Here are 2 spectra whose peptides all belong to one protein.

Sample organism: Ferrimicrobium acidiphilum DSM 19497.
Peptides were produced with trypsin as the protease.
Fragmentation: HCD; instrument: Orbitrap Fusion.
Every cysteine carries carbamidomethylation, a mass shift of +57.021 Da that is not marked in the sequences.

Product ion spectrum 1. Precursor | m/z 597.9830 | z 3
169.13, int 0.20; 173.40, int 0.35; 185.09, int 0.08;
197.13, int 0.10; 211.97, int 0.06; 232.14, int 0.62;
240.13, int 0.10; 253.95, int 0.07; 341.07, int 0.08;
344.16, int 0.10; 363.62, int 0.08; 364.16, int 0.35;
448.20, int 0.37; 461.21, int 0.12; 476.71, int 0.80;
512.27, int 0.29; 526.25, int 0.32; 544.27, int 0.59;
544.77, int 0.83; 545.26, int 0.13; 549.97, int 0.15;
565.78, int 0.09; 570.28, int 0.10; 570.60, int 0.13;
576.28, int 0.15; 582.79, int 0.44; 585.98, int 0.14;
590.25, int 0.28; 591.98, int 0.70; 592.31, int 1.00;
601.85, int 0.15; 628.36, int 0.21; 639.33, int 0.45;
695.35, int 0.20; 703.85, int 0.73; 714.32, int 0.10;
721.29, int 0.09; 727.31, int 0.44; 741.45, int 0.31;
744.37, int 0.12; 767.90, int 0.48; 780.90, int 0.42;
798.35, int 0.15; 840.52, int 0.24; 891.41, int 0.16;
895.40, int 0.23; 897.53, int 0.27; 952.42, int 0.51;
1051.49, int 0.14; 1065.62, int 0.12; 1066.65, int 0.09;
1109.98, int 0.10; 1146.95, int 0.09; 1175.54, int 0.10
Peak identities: 232.14 -> y2; 240.13 -> b3-H2O; 364.16 -> y6++; 448.20 -> y8++; 461.21 -> y4; 476.71 -> y9++; 512.27 -> y14+++; 526.25 -> y10++; 582.79 -> y11++; 590.25 -> y5; 591.98 -> p-H2O+++; 592.31 -> p-NH3+++; 601.85 -> b12++; 628.36 -> b6; 639.33 -> y12++; 703.85 -> y13++; 727.31 -> y6; 741.45 -> b7; 767.90 -> y14++; 780.90 -> b15++; 798.35 -> y7; 840.52 -> b8; 895.40 -> y8; 897.53 -> b9; 952.42 -> y9; 1051.49 -> y10
Sequences that fit:
* GSLKEILVGPAHENDGR | very strong

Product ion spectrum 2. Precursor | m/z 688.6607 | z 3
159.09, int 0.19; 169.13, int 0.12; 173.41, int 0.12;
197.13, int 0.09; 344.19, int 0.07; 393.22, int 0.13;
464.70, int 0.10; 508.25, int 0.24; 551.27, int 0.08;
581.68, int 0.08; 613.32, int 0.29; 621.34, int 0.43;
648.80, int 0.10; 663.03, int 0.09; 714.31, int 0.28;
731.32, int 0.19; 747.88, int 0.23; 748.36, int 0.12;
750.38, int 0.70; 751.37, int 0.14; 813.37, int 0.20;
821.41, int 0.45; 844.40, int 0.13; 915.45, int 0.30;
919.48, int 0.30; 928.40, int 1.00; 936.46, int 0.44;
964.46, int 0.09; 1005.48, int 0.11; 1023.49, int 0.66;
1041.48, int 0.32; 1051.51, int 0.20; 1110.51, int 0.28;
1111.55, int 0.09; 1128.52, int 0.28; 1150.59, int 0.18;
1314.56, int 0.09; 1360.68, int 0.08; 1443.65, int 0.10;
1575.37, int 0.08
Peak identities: 159.09 -> immonium W; 393.22 -> y3; 464.70 -> b8++; 508.25 -> y4; 621.34 -> y5; 648.80 -> b11-H2O++; 714.31 -> b6; 750.38 -> y6; 813.37 -> b7; 928.40 -> b8; 936.46 -> y7; 1005.48 -> y8-H2O; 1023.49 -> y8; 1041.48 -> b9; 1110.51 -> b10-H2O; 1128.52 -> b10; 1443.65 -> b12
Sequences that fit:
* TRDPEDVDISWEIDAFR | very strong

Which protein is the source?
Putative oxidoreductase (FEAC_05060, A0A0D8FWX2).

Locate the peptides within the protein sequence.
TRDPEDVDISWEIDAFR (29-45), GSLKEILVGPAHENDGR (321-337).

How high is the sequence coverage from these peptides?
That is 34 of 387 residues, so 9%.